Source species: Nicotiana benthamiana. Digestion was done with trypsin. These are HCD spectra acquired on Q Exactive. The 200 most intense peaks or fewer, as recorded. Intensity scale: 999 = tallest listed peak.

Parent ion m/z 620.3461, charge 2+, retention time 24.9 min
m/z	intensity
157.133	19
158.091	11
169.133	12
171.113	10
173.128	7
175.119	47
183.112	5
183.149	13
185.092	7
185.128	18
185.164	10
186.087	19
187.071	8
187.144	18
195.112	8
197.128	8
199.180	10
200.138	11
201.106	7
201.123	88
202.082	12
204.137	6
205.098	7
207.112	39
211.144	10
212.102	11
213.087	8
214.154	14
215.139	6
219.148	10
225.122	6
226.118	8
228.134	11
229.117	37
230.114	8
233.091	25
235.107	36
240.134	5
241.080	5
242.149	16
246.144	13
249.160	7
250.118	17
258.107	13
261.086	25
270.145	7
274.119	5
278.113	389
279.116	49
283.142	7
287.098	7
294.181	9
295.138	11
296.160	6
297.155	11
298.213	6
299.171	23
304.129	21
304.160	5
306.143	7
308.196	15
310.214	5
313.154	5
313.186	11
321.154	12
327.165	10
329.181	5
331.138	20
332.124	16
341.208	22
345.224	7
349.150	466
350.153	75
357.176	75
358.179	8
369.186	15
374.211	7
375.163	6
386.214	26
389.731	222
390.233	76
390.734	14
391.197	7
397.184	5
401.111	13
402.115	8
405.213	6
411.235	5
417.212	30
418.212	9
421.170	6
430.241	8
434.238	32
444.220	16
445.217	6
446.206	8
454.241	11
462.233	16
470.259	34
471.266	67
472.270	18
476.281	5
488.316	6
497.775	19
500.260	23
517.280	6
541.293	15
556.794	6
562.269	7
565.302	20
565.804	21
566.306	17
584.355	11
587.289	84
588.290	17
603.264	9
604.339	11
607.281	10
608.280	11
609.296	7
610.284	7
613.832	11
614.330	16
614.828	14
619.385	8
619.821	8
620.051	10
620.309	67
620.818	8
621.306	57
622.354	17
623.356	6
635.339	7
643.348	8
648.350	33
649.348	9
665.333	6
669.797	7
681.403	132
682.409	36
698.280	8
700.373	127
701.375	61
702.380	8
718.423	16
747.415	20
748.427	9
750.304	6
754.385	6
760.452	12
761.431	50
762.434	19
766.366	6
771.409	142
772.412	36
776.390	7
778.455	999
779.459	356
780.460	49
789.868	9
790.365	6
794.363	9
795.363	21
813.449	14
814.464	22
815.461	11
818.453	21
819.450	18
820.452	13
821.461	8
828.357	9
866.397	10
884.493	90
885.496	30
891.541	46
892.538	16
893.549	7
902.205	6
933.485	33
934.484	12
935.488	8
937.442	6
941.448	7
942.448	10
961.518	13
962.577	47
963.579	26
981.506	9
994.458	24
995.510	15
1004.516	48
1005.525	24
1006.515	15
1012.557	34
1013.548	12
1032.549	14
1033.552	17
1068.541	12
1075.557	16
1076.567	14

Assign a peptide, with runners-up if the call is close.
YNALPPLPAQR
Conf.: very high

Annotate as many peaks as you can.
157.133 (int. AL-28), 158.091 (y1-17), 175.119 (y1), 183.149 (int. LP-28), 185.128 (int. AL), 186.087 (int. NA), 195.112 (int. PP), 211.144 (int. LP), 250.118 (a2), 261.086 (b2-17), 278.113 (b2), 279.116 (b2 13C), 297.155 (int. PAQ), 299.171 (int. NAL), 308.196 (int. LPP), 321.154 (a3), 331.138 (b3-18), 332.124 (b3-17), 341.208 (y6^2), 349.150 (b3), 350.153 (b3 13C), 374.211 (y3), 389.731 (y7^2), 390.233 (y7^2 13C), 390.734 (y7^2 13C2), 434.238 (a4), 444.220 (b4-18), 454.241 (y4-17), 462.233 (b4), 471.266 (y4), 472.270 (y4 13C), 584.355 (y5), 681.403 (y6), 682.409 (y6 13C), 761.431 (y7-17), 762.434 (y7-17 13C), 778.455 (y7), 779.459 (y7 13C), 780.460 (y7 13C2), 891.541 (y8), 892.538 (y8 13C), 893.549 (y8 13C2), 962.577 (y9), 963.579 (y9 13C)
Looks chimeric with: DIQLAISNPNR (2+), giving 229.117 (b2), 357.176 (b3), 386.214 (y3), 470.259 (b4), 500.260 (y4), 541.293 (b5), 587.289 (y5), 700.373 (y6), 771.409 (y7), 884.493 (y8), 1012.557 (y9)